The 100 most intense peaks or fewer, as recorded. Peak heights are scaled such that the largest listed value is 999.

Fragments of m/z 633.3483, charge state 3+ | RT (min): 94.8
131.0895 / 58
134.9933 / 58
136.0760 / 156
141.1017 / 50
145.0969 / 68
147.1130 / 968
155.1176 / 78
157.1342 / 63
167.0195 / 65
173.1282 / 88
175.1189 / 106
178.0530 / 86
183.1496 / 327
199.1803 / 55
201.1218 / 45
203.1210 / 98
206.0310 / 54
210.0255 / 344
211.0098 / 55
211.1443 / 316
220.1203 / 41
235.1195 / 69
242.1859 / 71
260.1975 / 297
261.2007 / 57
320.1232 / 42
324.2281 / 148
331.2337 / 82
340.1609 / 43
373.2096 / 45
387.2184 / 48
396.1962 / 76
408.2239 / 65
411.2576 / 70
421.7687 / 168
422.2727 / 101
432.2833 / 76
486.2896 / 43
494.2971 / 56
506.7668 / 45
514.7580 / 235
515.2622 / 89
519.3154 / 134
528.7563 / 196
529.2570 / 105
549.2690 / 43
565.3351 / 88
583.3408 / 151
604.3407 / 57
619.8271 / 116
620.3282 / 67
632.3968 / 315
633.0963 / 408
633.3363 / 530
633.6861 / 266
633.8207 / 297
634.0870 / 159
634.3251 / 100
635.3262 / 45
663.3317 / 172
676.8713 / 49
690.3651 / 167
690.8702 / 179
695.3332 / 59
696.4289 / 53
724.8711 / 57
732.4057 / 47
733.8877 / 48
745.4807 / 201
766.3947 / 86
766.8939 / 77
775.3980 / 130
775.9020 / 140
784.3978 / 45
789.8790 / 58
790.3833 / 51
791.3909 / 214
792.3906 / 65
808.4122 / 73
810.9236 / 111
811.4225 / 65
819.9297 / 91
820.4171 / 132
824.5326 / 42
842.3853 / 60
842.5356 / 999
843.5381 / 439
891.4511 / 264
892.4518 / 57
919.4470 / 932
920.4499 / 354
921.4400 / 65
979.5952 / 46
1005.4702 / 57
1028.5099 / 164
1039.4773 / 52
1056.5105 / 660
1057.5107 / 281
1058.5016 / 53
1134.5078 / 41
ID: VMRFEQQHPLLSTALK, 99%
Chemical formula: C85H140N24O23S; Mass error: -0.7 ppm; Cleavages seen: 11 of 15; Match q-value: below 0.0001; Species: Leishmania tarentolae; Residues the ladder does not order: V1-R3, F4-E5
Fragment assignments: y1 147.1130, int(LS-CO) 173.1282, int(PL-CO) 183.1496, int(LS) 201.1218, a2 203.1210, int(PL) 211.1443, int(HP) 235.1195, y2-H2O 242.1859, y2 260.1975, y2 iso1 261.2007, int(PLL) 324.2281, y3 331.2337, int(LSTA) 373.2096, b3 387.2184, b6 2+ 396.1962, int(PLLS) 411.2576, y8 2+ 421.7687, y8 2+ iso1 422.2727, y4 432.2833, y5 519.3154, b8 2+ 528.7563, b8 2+ iso1 529.2570, b5 663.3317, b11 2+ 690.3651, b11 2+ iso1 690.8702, b12-H2O 2+ 724.8711, b12 2+ 733.8877, y7 745.4807, b13-H2O 2+ 775.3980, b13-NH3 2+ 775.9020, b13 2+ 784.3978, b6 791.3909, b6 iso1 792.3906, b14-H2O 2+ 810.9236, b14-H2O 2+ iso1 811.4225, b14 2+ 819.9297, y8-H2O 824.5326, y8 842.5356, y8 iso1 843.5381, a7 891.4511, a7 iso1 892.4518, b7 919.4470, b7 iso1 920.4499, y9 979.5952, a8 1028.5099, b8-NH3 1039.4773, b8 1056.5105, b8 iso1 1057.5107

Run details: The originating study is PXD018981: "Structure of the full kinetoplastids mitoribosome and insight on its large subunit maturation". Organisms in this study: Leishmania tarentolae and Trypanosoma cruzi cruzi. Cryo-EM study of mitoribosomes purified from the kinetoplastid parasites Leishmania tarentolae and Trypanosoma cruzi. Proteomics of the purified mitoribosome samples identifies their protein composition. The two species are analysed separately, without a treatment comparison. Protein cleavage by trypsin. Mass spectrometer used: Q Exactive.